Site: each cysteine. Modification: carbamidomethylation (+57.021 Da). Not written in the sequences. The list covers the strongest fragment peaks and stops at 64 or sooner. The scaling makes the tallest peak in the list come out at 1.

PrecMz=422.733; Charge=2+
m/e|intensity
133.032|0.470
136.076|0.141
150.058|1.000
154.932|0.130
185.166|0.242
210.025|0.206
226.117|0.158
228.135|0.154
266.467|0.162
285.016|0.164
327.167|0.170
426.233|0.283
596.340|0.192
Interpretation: TPQVIGVM
Estimated confidence: almost certain
Other candidates: none found
Mods: none
Molecular formula: C37H65N9O11S
Explained intensity: 56%
Bond coverage: 4 of 7
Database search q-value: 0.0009
Protein match: Cleavage and polyadenylation specificity factor subunit 4 (CPSF4, O95639)
Specificity: one end was not made by the enzyme
Order not fixed by the main ion series: T1-Q3, I5-G6
Peaks accounted for: 150.06: y(1), 226.12: int. PQ, 228.14: int. QV, 327.17: b(3), 426.23: b(4), 596.34: b(6)

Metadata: Sampled organism(s): Homo sapiens. Cleavage enzyme: trypsin. Instrument | LTQ Orbitrap Elite. Charge deconvolution was applied to those fragments whose charge was readable.